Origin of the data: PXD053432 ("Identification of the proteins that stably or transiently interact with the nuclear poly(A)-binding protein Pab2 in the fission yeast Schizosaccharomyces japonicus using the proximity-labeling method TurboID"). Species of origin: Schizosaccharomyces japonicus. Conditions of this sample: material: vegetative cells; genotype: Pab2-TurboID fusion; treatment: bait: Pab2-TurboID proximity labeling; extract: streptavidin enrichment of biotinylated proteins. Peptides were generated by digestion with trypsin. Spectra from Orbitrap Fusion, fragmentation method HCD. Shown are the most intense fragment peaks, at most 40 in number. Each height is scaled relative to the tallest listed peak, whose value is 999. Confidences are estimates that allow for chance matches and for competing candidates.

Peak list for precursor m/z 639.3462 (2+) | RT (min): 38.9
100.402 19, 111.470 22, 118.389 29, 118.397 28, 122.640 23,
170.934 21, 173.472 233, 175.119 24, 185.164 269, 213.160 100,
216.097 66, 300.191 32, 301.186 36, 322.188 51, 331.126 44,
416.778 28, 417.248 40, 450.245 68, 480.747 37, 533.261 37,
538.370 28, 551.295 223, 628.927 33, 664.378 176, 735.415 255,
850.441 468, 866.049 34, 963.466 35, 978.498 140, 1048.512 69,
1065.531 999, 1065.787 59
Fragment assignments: 175.12: y(1), 185.16: a(2), 213.16: b(2), 216.10: int(SQ), 300.19: b(3), 322.19: y(2), 331.13: int(SQD), 450.25: y(3), 480.75: y(8)-18^2, 551.30: y(4), 664.38: y(5), 735.42: y(6), 850.44: y(7), 978.50: y(8), 1048.51: y(9)-17, 1065.53: y(9)
Match: VISQDALTQFR
Estimated probability: 99%
PTMs: none
Chemical formula: C56H92N16O18
Precursor mass error: +0.2 ppm
Bonds covered: 9 of 10
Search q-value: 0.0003
Taxon: Schizosaccharomyces japonicus
Measured neutral mass: 1276.678 Da